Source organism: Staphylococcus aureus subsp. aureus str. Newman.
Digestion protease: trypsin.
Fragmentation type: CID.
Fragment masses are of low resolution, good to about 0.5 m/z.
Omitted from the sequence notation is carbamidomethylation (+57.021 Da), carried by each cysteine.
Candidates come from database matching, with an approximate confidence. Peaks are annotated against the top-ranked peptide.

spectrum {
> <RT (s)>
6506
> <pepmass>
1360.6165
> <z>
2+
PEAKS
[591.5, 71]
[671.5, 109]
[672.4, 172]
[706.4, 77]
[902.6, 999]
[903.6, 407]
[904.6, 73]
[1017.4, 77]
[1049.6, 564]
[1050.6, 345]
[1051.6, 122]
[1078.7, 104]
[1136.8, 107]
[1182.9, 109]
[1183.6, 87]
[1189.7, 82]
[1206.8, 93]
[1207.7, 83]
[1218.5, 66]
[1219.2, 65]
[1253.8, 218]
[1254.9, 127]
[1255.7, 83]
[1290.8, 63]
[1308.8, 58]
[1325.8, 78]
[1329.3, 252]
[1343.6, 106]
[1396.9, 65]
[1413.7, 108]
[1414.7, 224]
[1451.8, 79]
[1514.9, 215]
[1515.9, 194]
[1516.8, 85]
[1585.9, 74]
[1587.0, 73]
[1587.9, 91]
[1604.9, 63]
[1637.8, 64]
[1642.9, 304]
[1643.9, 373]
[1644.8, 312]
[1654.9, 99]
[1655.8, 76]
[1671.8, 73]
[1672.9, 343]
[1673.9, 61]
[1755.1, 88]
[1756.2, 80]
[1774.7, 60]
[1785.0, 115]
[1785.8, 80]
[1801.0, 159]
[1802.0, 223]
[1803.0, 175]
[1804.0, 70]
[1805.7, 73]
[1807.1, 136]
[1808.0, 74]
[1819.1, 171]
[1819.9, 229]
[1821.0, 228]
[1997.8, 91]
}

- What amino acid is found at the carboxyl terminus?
  Lysine [K].

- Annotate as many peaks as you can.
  {"591.5": "y5", "706.4": "y6", "902.6": "y8", "1049.6": "y9", "1253.8": "y11", "1413.7": "y12", "1514.9": "y13", "1585.9": "y14", "1642.9": "y15", "1182.9": "y21^2", "1218.5": "y22^2", "1078.7": "b10", "1206.8": "b12", "1671.8": "b16", "1819.1": "b17", "1396.9": "y12-17", "671.5": "b7-18", "672.4": "b7-17", "1189.7": "b12-17", "1290.8": "b13-17", "1654.9": "b16-17", "1801.0": "b17-18", "1802.0": "b17-17", "903.6": "y8+i", "1050.6": "y9+i", "1207.7": "b12+i", "1254.9": "y11+i", "1515.9": "y13+i", "1587.0": "y14+i", "1655.8": "b16-17+i", "1803.0": "b17-17+i"}

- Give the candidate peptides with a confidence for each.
    ATIANM[Oxidation]APEYGATCGFFPVDDESLK: secure, 99%

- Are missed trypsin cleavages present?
  The peptide contains none.

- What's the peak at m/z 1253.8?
  The signal at m/z 1253.8 is annotated y11: the last 11 residues (GFFPVDDESLK), charge 1+.

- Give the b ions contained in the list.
  b10, b12, b16 and b17.

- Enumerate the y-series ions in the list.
  y5, y6, y8, y9, y11, y12, y13, y14, y15, y21 and y22.